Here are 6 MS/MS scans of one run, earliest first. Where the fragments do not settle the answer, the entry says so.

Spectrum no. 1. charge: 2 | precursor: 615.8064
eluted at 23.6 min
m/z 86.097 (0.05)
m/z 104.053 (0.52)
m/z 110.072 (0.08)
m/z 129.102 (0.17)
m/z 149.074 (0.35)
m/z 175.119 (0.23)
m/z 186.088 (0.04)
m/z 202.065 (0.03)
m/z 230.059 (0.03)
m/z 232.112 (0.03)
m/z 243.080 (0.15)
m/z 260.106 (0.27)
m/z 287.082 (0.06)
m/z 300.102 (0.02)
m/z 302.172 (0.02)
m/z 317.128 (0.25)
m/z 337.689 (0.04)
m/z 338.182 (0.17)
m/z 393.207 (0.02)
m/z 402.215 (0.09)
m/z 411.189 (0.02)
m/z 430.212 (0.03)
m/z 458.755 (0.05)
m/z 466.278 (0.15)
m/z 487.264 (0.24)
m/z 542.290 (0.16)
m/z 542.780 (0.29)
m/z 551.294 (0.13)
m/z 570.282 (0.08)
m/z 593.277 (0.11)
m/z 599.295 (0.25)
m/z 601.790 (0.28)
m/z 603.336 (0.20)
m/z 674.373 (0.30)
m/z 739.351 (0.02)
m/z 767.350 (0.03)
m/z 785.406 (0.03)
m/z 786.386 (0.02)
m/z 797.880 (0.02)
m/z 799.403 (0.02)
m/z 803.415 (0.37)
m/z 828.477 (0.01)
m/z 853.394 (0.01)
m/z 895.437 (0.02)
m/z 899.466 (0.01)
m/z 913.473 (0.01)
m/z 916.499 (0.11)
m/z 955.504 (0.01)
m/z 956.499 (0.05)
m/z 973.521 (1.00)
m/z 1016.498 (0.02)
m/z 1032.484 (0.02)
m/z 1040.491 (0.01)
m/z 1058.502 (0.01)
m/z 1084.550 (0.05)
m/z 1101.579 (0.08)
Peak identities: none made
Best candidate: no peptide assigned

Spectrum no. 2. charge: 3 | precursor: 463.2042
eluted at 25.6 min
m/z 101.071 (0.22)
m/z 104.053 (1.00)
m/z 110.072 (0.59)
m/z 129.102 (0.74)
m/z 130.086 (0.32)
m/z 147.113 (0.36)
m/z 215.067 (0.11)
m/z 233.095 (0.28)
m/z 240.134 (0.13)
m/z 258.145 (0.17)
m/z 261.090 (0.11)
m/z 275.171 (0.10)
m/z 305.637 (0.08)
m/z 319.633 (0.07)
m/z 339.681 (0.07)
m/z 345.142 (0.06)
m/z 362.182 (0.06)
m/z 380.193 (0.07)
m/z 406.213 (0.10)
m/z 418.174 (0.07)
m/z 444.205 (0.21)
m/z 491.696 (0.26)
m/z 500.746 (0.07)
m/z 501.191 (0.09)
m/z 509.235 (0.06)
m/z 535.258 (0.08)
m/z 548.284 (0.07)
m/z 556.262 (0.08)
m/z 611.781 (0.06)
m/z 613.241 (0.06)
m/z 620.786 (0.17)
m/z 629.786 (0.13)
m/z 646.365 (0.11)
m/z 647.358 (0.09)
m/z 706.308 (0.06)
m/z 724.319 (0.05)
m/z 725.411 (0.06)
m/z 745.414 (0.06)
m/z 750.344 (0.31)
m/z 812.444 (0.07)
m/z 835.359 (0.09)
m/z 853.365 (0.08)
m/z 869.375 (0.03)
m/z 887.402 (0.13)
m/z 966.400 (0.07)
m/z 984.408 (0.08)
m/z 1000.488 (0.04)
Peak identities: 147.113 y1+, 275.171 y2+, 406.213 y3+, 535.258 y4+, 750.344 y6+, 887.402 y7+, 444.205 y7++, 1000.488 y8+, 500.746 y8++, 556.262 y9++, 620.786 y10++, 319.633 b5++, 491.696 b8++, 129.102 y1-H2O+, 130.086 y1-NH3+, 258.145 y2-NH3+, 611.781 y10-H2O++, 418.174 b7-H2O++, 233.095 int(EM-CO), 261.090 int(EM), 345.142 int(SQE), 362.182 int(E(-h2o)LH), 101.071 imm(Q), 104.053 imm(M), 110.072 imm(H)
Best candidate: M(ox)EE(-h2o)LHSQEMQK
Confidence: moderate, 80%
Close rivals: M(ox)E(-h2o)ELHSQEMQK, very weak, 10%

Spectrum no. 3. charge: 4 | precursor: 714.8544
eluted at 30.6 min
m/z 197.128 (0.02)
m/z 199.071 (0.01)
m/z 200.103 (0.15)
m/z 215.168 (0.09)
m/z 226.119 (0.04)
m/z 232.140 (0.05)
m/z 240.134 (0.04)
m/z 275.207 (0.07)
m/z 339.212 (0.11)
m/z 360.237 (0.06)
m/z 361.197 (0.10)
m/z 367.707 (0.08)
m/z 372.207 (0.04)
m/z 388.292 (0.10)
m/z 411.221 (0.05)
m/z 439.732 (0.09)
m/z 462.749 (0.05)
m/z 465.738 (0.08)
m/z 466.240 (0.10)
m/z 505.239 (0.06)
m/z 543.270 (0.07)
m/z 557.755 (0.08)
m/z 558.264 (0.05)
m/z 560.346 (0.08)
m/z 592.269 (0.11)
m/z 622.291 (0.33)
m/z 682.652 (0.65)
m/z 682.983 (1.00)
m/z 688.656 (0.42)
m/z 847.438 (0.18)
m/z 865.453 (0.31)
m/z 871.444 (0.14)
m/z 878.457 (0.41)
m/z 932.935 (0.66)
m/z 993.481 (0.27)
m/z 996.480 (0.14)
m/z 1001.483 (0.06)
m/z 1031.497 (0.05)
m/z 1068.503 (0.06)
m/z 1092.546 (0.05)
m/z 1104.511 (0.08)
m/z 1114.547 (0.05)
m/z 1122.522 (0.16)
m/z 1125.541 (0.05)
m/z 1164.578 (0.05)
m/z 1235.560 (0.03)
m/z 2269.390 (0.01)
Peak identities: 275.207 y2+, 388.292 y3+, 560.346 y5+, 367.707 y7++, 411.221 y8++, 878.457 y9+, 439.732 y9++, 993.481 y10+, 1122.522 y11+, 996.480 y19++, 1068.503 y21++, 361.197 b7++, 865.453 b9+, 1104.511 y11-H2O+, 847.438 b9-H2O+, 466.240 int(LSHQ)
Best candidate: AALSHQLGSPSNKDSLQEN(deam)GSSSGDLKK
Confidence: strong, 90%

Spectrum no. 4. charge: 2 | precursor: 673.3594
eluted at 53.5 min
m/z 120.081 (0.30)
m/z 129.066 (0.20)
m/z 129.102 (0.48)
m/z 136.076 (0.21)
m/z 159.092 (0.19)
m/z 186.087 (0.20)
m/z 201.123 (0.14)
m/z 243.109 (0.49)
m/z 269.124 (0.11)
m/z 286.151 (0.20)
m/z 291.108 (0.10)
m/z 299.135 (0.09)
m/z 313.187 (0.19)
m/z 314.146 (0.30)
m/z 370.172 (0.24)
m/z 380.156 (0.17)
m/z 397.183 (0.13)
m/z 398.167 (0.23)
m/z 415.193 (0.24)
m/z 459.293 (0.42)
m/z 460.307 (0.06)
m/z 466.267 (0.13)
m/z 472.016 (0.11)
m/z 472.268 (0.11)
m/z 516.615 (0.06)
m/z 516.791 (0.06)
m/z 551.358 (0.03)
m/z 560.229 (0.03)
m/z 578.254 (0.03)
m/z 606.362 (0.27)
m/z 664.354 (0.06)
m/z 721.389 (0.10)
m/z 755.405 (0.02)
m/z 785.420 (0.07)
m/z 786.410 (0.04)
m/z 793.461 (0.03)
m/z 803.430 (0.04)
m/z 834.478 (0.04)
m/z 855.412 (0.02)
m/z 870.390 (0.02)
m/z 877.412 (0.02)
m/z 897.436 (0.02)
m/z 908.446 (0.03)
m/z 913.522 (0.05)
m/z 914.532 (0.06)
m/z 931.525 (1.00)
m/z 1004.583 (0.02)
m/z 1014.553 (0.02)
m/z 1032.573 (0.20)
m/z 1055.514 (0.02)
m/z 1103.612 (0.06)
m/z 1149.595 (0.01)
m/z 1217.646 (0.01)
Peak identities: 459.293 y4+, 606.362 y5+, 721.389 y6+, 834.478 y7+, 931.525 y8+, 466.267 y8++, 1032.573 y9+, 516.791 y9++, 1103.612 y10+, 1217.646 y11+, 129.066 b2+, 243.109 b3+, 314.146 b4+, 415.193 b5+, 129.102 y1-H2O+, 913.522 y8-H2O+, 397.183 b5-H2O+, 398.167 b5-NH3+, 286.151 a4+, 664.354 precursor-H2O++, 186.087 int(AN), 313.187 int(PSK), 120.081 imm(F), 914.532 y8-H2O+ 13C
Best candidate: GANATPLDFPSKK
Confidence: very strong, 99%

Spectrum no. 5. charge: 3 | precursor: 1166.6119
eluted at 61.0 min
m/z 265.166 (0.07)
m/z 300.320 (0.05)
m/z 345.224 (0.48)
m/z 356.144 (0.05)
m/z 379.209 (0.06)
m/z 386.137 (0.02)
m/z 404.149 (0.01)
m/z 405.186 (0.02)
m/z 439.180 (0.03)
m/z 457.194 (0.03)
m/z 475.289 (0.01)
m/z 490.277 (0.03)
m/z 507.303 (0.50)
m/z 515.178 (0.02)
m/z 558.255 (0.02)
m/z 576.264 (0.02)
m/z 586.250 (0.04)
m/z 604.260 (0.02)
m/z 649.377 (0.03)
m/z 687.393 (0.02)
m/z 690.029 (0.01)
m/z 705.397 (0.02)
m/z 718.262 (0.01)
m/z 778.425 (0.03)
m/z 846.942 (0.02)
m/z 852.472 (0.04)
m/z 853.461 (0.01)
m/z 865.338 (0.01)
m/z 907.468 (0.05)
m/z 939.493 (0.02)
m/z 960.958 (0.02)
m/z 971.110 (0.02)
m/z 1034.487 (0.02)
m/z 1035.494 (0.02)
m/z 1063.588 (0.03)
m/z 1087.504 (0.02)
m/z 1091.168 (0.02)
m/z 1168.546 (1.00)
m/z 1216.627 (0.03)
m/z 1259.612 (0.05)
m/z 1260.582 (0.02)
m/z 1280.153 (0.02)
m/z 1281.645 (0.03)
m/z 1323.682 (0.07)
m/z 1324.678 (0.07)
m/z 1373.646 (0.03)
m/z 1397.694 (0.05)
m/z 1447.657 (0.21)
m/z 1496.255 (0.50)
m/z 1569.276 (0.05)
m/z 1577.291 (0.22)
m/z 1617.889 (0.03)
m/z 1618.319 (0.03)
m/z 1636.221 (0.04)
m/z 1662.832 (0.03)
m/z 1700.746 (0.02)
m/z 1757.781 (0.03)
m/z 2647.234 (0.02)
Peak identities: none made
Best candidate: no peptide assigned

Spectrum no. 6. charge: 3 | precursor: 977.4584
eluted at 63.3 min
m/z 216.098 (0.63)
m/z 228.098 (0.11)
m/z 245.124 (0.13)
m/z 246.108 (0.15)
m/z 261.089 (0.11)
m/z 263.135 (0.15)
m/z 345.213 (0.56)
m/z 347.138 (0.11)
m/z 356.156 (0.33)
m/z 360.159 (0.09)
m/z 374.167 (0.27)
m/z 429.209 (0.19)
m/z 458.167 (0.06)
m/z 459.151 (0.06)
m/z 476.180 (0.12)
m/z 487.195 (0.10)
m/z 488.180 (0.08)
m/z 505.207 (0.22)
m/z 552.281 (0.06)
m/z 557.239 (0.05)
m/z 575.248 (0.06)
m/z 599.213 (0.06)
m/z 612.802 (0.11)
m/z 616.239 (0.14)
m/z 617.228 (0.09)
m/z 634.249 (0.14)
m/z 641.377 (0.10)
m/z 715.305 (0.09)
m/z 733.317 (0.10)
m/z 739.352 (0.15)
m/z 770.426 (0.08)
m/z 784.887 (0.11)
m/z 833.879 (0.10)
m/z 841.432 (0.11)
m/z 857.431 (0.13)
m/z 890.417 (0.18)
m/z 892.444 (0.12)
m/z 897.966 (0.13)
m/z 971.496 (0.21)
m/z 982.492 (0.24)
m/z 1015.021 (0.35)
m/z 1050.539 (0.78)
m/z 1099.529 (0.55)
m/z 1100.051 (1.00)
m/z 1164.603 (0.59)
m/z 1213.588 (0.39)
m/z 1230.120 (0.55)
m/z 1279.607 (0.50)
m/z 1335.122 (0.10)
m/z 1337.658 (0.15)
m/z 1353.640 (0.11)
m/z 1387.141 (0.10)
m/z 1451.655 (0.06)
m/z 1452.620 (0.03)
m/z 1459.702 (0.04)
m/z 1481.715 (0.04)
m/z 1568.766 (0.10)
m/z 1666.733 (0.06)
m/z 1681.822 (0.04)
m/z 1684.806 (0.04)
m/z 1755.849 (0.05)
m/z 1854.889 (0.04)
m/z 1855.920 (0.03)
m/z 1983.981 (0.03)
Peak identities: 345.213 y3+, 739.352 y6+, 1666.733 y14+, 833.879 y14++, 890.417 y15++, 1099.529 y19++, 1213.588 y21++, 246.108 b3+, 374.167 b4+, 505.207 b5+, 634.249 b6+, 733.317 b7+, 641.377 y6-H3PO4+, 982.492 y9-H3PO4+, 612.802 y11-H3PO4++, 1353.640 y12-H3PO4+, 1568.766 y14-H3PO4+, 784.887 y14-H3PO4++, 841.432 y15-H3PO4++, 897.966 y16-H3PO4++, 971.496 y17-H3PO4++, 1015.021 y18-H3PO4++, 1050.539 y19-H3PO4++, 1164.603 y21-H3PO4++, 1230.120 y22-H3PO4++, 1337.658 y24-H3PO4++, 228.098 b3-H2O+, 356.156 b4-H2O+, 487.195 b5-H2O+, 488.180 b5-NH3+, 616.239 b6-H2O+, 617.228 b6-NH3+, 715.305 b7-H2O+, 216.098 int(SQ), 261.089 int(ME), 347.138 int(SQM), 360.159 int(MEV), 476.180 int(SQME)
Best candidate: SASQMEVASFLLSKENQPEDRGT(ph)PTK
Confidence: very strong, 98%

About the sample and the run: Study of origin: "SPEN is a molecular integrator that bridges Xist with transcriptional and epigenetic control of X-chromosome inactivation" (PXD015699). The analysed material came from Mus musculus. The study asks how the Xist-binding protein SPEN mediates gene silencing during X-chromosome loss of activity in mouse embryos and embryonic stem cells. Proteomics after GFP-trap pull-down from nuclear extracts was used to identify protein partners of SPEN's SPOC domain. Peptides were produced with trypsin as the protease. Fragment spectra were generated by HCD and measured on Q Exactive HF-X.